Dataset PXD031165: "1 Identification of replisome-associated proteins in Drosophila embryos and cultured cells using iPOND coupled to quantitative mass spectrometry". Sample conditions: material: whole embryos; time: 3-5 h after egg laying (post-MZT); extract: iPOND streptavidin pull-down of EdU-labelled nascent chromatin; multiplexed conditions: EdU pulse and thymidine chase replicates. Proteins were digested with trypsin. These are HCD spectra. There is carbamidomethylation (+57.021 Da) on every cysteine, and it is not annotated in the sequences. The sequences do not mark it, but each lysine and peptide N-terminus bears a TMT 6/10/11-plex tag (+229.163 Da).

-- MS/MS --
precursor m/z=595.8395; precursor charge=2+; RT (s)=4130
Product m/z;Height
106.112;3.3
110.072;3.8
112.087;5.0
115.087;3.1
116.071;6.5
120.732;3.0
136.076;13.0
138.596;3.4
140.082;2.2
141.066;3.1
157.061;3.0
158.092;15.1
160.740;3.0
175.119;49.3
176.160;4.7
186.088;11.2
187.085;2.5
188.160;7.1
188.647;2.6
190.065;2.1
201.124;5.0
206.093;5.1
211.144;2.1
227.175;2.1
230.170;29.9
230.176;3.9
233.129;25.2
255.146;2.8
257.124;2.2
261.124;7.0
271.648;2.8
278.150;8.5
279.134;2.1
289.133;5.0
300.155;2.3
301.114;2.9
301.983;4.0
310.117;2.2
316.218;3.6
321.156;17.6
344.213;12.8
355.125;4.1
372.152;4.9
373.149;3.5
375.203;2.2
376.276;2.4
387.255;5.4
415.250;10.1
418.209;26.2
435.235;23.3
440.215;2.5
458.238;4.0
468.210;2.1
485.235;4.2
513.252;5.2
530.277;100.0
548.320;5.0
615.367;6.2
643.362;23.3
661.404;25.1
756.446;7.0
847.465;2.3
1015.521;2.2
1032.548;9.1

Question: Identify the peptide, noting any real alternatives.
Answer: NADIIPYR
ID confidence: secure
Next best: n/a

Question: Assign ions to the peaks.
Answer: y1 = 175.119; y3 = 435.235; y4 = 548.320; y5 = 661.404; y7 = 847.465; b1 = 344.213; b2 = 415.250; b3 = 530.277; b4 = 643.362; b5 = 756.446; y1-NH3 = 158.092; y2-NH3 = 321.156; y3-NH3 = 418.209; b3-NH3 = 513.252; a1 = 316.218; a2 = 387.255; a4 = 615.367; internal IP = 211.144; internal II = 227.175; internal PY-CO = 233.129; internal PY = 261.124; internal ADI = 300.155; immonium R-NH3 = 112.087; immonium Y = 136.076; whole tag = 230.170

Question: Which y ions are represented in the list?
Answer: y1, y3, y4, y5 and y7.